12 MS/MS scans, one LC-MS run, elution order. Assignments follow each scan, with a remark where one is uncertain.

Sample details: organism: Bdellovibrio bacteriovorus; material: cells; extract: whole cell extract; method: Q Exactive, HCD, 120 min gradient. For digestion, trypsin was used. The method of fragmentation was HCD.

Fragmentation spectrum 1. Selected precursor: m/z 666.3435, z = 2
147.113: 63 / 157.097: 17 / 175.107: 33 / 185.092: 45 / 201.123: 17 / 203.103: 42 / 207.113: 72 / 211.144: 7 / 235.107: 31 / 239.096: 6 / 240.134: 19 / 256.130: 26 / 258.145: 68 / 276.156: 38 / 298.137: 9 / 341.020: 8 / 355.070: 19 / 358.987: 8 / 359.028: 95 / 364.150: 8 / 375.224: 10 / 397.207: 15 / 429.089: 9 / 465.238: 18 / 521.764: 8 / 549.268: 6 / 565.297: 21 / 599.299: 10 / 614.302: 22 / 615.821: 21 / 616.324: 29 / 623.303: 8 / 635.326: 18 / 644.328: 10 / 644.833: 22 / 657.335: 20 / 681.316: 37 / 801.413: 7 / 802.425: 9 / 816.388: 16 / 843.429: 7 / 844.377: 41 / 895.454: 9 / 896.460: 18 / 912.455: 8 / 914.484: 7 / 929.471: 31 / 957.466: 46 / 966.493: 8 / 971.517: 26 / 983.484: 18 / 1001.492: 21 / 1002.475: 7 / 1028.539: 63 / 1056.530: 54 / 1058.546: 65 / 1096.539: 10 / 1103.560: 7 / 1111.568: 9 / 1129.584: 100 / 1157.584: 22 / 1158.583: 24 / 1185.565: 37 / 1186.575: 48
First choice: unidentified

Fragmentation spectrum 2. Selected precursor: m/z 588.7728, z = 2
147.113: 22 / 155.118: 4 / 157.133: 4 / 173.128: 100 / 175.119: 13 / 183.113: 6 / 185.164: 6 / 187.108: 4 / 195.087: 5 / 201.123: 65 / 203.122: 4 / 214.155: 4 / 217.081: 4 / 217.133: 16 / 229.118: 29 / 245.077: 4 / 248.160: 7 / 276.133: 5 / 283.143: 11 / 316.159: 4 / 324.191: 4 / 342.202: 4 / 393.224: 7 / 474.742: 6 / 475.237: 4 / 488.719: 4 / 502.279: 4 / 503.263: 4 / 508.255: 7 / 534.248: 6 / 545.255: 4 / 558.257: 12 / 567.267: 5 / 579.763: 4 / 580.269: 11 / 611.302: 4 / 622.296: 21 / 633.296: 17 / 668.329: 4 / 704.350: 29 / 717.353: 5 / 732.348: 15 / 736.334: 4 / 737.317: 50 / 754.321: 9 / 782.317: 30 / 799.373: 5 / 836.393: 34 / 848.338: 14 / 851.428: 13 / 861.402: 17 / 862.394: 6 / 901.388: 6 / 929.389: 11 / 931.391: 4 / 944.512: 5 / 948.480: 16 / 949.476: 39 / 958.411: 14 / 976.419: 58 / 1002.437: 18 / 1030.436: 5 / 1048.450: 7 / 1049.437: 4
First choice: SLDEVSEFTK plus a sodium ion in place of a proton (+21.982 Da), site not determined (confidence 90%)
Peak assignments: 147.113 y_1, 248.160 y_2, 633.296 y_5, 732.348 y_6, 861.402 y_7, 976.419 y_8, 488.719 y_8^2, 545.255 y_9^2, 201.123 b_2, 782.317 b_7, 929.389 b_8, 1030.436 b_9, 958.411 y_8-H2O, 183.113 b_2-H2O, 173.128 a_2, 754.321 a_7, 901.388 a_8, 1002.437 a_9, 579.763 p-H2O^2, 580.269 p-NH3^2, 187.108 VS internal, 217.081 DE-CO internal, 229.118 LD internal, 245.077 DE internal

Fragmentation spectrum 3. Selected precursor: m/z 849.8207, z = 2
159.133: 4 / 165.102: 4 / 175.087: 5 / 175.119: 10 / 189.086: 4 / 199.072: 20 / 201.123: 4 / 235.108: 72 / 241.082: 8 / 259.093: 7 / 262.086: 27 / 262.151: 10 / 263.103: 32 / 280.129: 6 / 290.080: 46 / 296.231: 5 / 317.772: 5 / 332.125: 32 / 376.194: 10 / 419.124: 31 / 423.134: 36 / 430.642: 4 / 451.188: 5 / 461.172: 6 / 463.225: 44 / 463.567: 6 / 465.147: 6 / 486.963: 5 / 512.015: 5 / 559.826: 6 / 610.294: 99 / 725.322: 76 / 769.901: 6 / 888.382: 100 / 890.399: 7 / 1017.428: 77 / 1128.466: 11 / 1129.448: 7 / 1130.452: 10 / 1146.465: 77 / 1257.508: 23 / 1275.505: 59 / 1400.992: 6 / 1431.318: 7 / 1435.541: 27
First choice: DFC[+57.0215]EEEYDFSNSR isolated at M+1 (confidence 99%)
Molecular formula: C71H96N18O29S; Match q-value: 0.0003; Order not fixed by the main ion series: D1-F2
Peak assignments: 175.119 y_1, 262.151 y_2, 376.194 y_3, 463.225 y_4, 610.294 y_5, 725.322 y_6, 888.382 y_7, 1017.428 y_8, 1146.465 y_9, 1275.505 y_10, 1435.541 y_11, 263.103 b_2, 423.134 b_3, 1128.466 y_9-H2O, 1129.448 y_9-NH3, 1257.508 y_10-H2O, 235.108 a_2, 241.082 EE-H2O internal, 259.093 EE internal, 262.086 C[+57.0215]E-CO internal, 290.080 C[+57.0215]E internal, 419.124 C[+57.0215]EE internal, 1130.452 y_9-NH3 M+1

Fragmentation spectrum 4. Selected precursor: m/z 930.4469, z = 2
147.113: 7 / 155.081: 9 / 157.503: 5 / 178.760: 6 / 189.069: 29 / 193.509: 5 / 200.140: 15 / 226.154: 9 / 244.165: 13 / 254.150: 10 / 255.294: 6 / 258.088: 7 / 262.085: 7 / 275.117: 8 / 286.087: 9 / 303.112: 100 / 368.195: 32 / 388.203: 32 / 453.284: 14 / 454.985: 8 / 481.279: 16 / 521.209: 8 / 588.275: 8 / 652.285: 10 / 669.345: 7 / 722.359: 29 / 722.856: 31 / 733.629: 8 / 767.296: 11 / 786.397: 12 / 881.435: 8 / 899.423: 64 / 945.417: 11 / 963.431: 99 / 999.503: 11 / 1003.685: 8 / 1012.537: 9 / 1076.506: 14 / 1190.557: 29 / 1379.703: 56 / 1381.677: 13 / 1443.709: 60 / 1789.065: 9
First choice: GMNLPGVNLPVDC[+57.0215]M[+15.9949]TPK isolated at M+1 (confidence 99%)
Molecular formula: C78H131N21O25S3; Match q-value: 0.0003; Order not fixed by the main ion series: G1-M2, P5-V7, P10-V11, C13-T15
Peak assignments: 147.113 y_1, 244.165 y_2, 652.285 y_5, 767.296 y_6, 963.431 y_8, 1076.506 y_9, 1190.557 y_10, 1443.709 y_13, 722.359 y_13^2, 189.069 b_2, 303.112 b_3, 669.345 b_7, 226.154 y_2-H2O, 945.417 y_8-H2O, 1379.703 y_13-CH4SO, 286.087 b_3-NH3, 275.117 a_3, 155.081 PG internal, 254.150 PGV internal, 368.195 PGVN internal, 481.279 PGVNL internal, 722.856 y_13^2 M+1

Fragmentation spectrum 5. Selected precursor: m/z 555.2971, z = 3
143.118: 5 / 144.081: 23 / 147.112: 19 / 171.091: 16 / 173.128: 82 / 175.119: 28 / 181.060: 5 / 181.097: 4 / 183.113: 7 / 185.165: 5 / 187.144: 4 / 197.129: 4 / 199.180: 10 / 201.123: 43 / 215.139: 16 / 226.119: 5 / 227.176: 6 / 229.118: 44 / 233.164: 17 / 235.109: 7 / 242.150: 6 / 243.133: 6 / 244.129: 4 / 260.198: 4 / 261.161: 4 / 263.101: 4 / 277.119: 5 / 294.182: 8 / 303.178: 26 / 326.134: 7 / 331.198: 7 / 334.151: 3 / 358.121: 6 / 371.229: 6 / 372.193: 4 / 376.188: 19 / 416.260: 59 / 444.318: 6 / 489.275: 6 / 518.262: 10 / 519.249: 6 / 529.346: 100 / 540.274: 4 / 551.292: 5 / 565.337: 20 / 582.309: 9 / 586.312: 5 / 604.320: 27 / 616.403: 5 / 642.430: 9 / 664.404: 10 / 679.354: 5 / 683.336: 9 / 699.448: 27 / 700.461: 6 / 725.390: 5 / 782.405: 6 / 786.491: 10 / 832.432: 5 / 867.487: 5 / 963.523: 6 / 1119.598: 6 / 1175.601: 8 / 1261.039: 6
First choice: VEFIEGSDSGILLQR isolated at M+1 (confidence 99%)
Molecular formula: C73H119N19O25; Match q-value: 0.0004; Order not fixed by the main ion series: E5-D8
Peak assignments: 175.119 y_1, 303.178 y_2, 416.260 y_3, 529.346 y_4, 642.430 y_5, 699.448 y_6, 786.491 y_7, 782.405 y_14^2, 229.118 b_2, 376.188 b_3, 489.275 b_4, 201.123 a_2, 199.180 IL-CO internal, 215.139 IE-CO internal, 227.176 IL internal, 233.164 FI-CO internal, 242.150 LQ internal, 243.133 IE internal, 261.161 FI internal, 277.119 EF internal, 371.229 SGIL internal, 519.249 EFIE internal

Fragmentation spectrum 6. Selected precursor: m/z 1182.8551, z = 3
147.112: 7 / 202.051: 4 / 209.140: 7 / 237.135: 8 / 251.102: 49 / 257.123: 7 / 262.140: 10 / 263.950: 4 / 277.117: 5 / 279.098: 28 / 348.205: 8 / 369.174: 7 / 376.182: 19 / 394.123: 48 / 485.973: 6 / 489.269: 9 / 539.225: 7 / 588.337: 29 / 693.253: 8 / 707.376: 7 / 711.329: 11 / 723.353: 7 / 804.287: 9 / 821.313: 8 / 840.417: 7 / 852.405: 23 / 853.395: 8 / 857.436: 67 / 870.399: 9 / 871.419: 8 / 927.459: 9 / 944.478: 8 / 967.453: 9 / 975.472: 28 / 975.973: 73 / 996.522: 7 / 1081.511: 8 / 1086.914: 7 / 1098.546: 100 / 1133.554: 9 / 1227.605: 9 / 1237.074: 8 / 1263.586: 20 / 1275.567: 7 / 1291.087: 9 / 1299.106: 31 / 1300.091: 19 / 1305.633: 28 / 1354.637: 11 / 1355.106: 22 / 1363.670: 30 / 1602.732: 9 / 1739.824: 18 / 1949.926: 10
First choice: DYDANNQQAC[+57.0215]TN[+0.9840]SLPIHFNNEPGSPGDVLNDK isolated at M+1 (confidence 90%)
Molecular formula: C148H221N43O57S; Order not fixed by the main ion series: D1-Y2, A4-N6, C10-L14, P15-I16, F18-N20, P22-G23, P25-D27
Peak assignments: 147.112 y_1, 262.140 y_2, 376.182 y_3, 489.269 y_4, 588.337 y_5, 857.436 y_8, 944.478 y_9, 1098.546 y_11, 1227.605 y_12, 1602.732 y_15, 1739.824 y_16, 870.399 y_16^2, 1949.926 y_18, 975.472 y_18^2, 1263.586 y_23^2, 1299.106 y_24^2, 279.098 b_2, 394.123 b_3, 693.253 b_6, 821.313 b_7, 840.417 y_8-NH3, 927.459 y_9-NH3, 1081.511 y_11-NH3, 1354.637 y_25-NH3^2, 804.287 b_7-NH3, 251.102 a_2, 257.123 QQ internal, 348.205 PIH internal, 975.973 y_18^2 M+1

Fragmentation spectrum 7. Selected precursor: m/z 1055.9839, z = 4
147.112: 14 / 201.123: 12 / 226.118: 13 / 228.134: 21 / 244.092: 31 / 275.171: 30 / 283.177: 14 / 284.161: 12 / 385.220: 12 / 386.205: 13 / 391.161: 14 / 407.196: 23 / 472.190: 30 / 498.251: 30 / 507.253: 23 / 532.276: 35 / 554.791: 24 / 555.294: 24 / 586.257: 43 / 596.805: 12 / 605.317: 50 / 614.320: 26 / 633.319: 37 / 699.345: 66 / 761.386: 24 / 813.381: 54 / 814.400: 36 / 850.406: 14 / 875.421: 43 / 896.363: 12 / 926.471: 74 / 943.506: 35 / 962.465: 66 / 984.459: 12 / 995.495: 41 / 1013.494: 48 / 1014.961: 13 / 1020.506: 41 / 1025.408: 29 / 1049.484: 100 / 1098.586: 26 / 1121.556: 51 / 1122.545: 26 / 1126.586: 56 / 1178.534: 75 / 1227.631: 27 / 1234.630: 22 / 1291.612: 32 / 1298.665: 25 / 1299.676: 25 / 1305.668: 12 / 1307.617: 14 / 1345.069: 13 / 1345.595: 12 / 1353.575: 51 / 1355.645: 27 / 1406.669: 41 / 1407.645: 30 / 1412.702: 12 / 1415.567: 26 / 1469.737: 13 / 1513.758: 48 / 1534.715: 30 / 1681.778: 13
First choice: REDGQINLSLTAGGTPGAMDFYNEFQDIESSNQTEQQK isolated at M+2 (confidence 75%); or REDGQINLSLTAGGTPGAMDFYN[+0.9840]EFQDIESSNQTEQQK isolated at M+1 (confidence 20%)
Peak assignments (best match): 147.112 y_1, 275.171 y_2, 532.276 y_4, 633.319 y_5, 761.386 y_6, 875.421 y_7, 962.465 y_8, 1049.484 y_9, 1178.534 y_10, 1291.612 y_11, 1534.715 y_13, 1681.778 y_14, 1353.575 y_23^2, 586.257 b_5, 699.345 b_6, 813.381 b_7, 407.196 b_7^2, 926.471 b_8, 1013.494 b_9, 507.253 b_9^2, 1126.586 b_10, 1227.631 b_11, 614.320 b_11^2, 1298.665 b_12, 1412.702 b_14, 1513.758 b_15, 385.220 y_3-H2O, 386.205 y_3-NH3, 1345.069 y_23-NH3^2, 995.495 b_9-H2O, 498.251 b_9-H2O^2, 554.791 b_10-H2O^2, 605.317 b_11-H2O^2, 984.459 b_20-NH3^2, 1098.586 a_10, 201.123 LS internal, 226.118 PGA internal, 228.134 IN internal, 244.092 NE internal, 391.161 NEF internal, 555.294 b_10-H2O^2 M+1, 1299.676 b_12 M+1

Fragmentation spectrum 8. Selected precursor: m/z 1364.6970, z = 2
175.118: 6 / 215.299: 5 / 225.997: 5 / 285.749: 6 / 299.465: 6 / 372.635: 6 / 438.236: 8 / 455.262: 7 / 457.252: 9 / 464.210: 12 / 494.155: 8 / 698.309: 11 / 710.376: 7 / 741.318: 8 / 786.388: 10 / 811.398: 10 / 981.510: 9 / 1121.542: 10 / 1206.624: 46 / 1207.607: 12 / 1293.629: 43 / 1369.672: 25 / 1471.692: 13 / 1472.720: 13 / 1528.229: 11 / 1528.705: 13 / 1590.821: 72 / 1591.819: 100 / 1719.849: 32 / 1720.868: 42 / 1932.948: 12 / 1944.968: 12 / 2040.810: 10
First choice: ITN[+0.9840]GPAGALNVEPTVSPQGLLSFSSDR (confidence 85%)
Molecular formula: C118H190N32O42; Order not fixed by the main ion series: I1-L9, N10-V11, P13-V15, P17-Q18, G19-L20, S22-F23, S24-D26
Peak assignments: 175.118 y_1, 464.210 y_4, 698.309 y_6, 811.398 y_7, 981.510 y_9, 1206.624 y_11, 1293.629 y_12, 1590.821 y_15, 1719.849 y_16, 1932.948 y_18, 1121.542 b_12-NH3, 1591.819 y_15 M+1

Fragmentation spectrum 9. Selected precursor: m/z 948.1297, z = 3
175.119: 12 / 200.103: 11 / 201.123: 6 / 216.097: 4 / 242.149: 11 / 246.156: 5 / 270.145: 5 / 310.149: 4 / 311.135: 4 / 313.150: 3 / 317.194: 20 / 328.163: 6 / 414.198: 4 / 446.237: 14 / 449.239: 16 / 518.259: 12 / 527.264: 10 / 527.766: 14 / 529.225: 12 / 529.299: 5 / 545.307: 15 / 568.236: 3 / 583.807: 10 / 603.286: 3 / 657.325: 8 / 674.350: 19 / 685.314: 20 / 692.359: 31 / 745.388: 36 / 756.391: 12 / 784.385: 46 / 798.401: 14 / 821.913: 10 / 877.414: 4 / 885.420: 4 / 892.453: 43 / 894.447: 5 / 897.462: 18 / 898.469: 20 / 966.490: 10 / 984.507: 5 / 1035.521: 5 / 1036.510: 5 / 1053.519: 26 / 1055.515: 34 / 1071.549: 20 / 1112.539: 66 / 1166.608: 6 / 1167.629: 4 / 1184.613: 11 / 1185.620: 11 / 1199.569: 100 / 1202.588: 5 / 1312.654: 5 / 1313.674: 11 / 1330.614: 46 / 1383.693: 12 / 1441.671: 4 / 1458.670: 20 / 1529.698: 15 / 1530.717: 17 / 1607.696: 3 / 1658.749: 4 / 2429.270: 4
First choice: VPSQTDGVLSSLQAQMSGYFAEVEAAR isolated at M+1 (confidence 98%)
Molecular formula: C122H193N33O43S; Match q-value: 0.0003; Order not fixed by the main ion series: V1-G7
Peak assignments: 175.119 y_1, 246.156 y_2, 317.194 y_3, 446.237 y_4, 545.307 y_5, 674.350 y_6, 745.388 y_7, 892.453 y_8, 1055.515 y_9, 1112.539 y_10, 1199.569 y_11, 1330.614 y_12, 1458.670 y_13, 1529.698 y_14, 685.314 b_7, 784.385 b_8, 897.462 b_9, 984.507 b_10, 1071.549 b_11, 1184.613 b_12, 1383.693 b_14, 657.325 y_6-NH3, 877.414 y_16-NH3^2, 966.490 b_10-H2O, 1053.519 b_11-H2O, 1166.608 b_12-H2O, 756.391 a_8, 200.103 QA internal, 201.123 LS internal, 216.097 SQ internal, 242.149 LQ internal, 313.150 PSQ internal, 328.163 QAQ internal, 414.198 PSQT internal, 529.225 PSQTD internal, 898.469 b_9 M+1, 1185.620 b_12 M+1

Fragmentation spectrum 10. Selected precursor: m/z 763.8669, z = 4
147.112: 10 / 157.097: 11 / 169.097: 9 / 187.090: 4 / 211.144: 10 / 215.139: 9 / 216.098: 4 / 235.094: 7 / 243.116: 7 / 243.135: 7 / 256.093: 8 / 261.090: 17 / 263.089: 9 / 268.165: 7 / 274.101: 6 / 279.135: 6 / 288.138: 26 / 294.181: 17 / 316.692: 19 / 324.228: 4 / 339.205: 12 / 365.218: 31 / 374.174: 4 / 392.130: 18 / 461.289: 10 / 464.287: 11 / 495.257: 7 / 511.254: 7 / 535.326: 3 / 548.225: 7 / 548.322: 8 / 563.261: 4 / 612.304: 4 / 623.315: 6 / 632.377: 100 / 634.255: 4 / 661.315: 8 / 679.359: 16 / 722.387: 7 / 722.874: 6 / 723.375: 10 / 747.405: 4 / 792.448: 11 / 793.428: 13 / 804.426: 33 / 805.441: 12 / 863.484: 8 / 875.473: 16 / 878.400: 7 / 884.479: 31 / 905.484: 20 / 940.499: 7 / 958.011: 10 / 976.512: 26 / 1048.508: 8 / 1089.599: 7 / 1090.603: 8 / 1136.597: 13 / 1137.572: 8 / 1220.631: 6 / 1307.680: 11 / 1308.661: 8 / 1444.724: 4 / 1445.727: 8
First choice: GVMMELEDC[+57.0215]AFPLLHSMIATGDPAVAFK isolated at M+2 (confidence 99%)
Molecular formula: C135H212N32O40S4; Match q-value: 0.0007; Order not fixed by the main ion series: G1-V2, M4-E5, L6-A10, P12-L14
Peak assignments: 147.112 y_1, 294.181 y_2, 365.218 y_3, 464.287 y_4, 535.326 y_5, 268.165 y_5^2, 632.377 y_6, 316.692 y_6^2, 747.405 y_7, 804.426 y_8, 905.484 y_9, 976.512 y_10, 1089.599 y_11, 1220.631 y_12, 1307.680 y_13, 1444.724 y_14, 722.874 y_14^2, 884.479 y_17^2, 958.011 y_18^2, 157.097 b_2, 288.138 b_3, 548.225 b_5, 875.473 y_17-H2O^2, 169.097 PA internal, 211.144 PL internal, 215.139 EL-CO internal, 235.094 MM-CO internal, 243.135 EL internal, 256.093 TGD-H2O internal, 261.090 ME internal, 263.089 MM internal, 274.101 TGD internal, 324.228 PLL internal, 339.205 PAVA internal, 374.174 MEL internal, 392.130 MME internal, 461.289 PLLH internal, 548.322 PLLHS internal, 679.359 PLLHSM internal, 723.375 y_14^2 M+1, 1090.603 y_11 M+1, 1445.727 y_14 M+1

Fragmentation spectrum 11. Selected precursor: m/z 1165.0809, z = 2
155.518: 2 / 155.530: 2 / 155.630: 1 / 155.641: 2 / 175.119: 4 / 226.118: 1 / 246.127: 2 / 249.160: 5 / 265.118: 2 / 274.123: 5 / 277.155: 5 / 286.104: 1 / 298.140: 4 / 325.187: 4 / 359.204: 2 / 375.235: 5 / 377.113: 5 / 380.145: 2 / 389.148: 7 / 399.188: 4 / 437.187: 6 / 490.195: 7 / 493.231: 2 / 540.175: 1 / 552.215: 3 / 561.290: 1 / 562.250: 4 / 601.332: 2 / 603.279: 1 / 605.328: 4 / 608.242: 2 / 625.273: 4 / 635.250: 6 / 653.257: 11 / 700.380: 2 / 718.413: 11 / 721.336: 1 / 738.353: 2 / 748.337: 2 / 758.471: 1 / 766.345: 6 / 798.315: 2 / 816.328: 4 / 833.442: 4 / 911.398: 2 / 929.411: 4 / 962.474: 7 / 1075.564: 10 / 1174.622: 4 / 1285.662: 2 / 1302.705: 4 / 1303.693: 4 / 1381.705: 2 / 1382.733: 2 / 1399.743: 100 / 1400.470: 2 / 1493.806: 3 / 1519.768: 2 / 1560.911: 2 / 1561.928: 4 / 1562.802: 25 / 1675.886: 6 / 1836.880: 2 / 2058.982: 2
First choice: IYTDC[+57.0215]LYPQVIEDLTESLR isolated at M+1 (confidence 99%)
Molecular formula: C103H162N24O35S; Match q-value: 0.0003; Order not fixed by the main ion series: I1-Y2, T3-D4, T15-E16, S17-L18
Peak assignments: 175.119 y_1, 375.235 y_3, 605.328 y_5, 718.413 y_6, 833.442 y_7, 962.474 y_8, 1075.564 y_9, 1174.622 y_10, 1302.705 y_11, 1399.743 y_12, 700.380 y_12^2, 1562.802 y_13, 1675.886 y_14, 277.155 b_2, 493.231 b_4, 653.257 b_5, 766.345 b_6, 929.411 b_7, 1285.662 y_11-NH3, 1381.705 y_12-H2O, 1382.733 y_12-NH3, 635.250 b_5-H2O, 748.337 b_6-H2O, 911.398 b_7-H2O, 249.160 a_2, 738.353 a_6, 226.118 PQ internal, 246.127 C[+57.0215]L-CO internal, 265.118 YT internal, 274.123 C[+57.0215]L internal, 325.187 PQV internal, 377.113 TDC[+57.0215] internal, 380.145 YTD internal, 389.148 DC[+57.0215]L internal, 437.187 C[+57.0215]LY internal, 490.195 TDC[+57.0215]L internal, 540.175 YTDC[+57.0215] internal, 552.215 DC[+57.0215]LY internal

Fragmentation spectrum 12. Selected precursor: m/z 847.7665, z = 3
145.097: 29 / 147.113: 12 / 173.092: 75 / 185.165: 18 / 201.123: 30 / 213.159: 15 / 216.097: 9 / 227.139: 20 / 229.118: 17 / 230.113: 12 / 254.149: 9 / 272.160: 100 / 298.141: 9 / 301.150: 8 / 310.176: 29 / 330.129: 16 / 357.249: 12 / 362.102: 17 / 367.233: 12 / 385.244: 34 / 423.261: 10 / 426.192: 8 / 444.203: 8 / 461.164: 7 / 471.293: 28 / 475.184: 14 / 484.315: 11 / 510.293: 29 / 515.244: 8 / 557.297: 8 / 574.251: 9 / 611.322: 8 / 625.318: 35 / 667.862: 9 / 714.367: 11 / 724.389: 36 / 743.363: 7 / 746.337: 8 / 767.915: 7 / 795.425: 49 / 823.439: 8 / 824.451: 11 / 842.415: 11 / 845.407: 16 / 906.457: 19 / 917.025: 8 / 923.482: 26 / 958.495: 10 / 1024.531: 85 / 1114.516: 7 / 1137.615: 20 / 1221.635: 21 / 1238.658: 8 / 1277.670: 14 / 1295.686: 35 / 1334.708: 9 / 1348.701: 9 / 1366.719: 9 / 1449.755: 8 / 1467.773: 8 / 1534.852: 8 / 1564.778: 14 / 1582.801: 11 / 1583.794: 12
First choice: TAVIVDDMIDTAGTLTQAVDSLYK isolated at M+1 (confidence 99%)
Molecular formula: C110H182N26O40S; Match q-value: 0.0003; Order not fixed by the main ion series: T1-A2
Peak assignments: 147.113 y_1, 310.176 y_2, 423.261 y_3, 510.293 y_4, 625.318 y_5, 724.389 y_6, 795.425 y_7, 923.482 y_8, 1024.531 y_9, 1137.615 y_10, 1238.658 y_11, 1295.686 y_12, 1366.719 y_13, 1467.773 y_14, 1582.801 y_15, 173.092 b_2, 272.160 b_3, 385.244 b_4, 484.315 b_5, 714.367 b_7, 845.407 b_8, 958.495 b_9, 906.457 y_8-NH3, 1221.635 y_11-NH3, 611.322 y_11-NH3^2, 1277.670 y_12-H2O, 1348.701 y_13-H2O, 1449.755 y_14-H2O, 1564.778 y_15-H2O, 254.149 b_3-H2O, 367.233 b_4-H2O, 145.097 a_2, 357.249 a_4, 185.165 VI-CO internal, 201.123 SL internal, 213.159 VI internal, 229.118 ID internal, 230.113 TQ internal, 301.150 TQA internal, 330.129 VDD internal, 362.102 DDM internal, 475.184 DDMI internal, 1583.794 y_15 M+1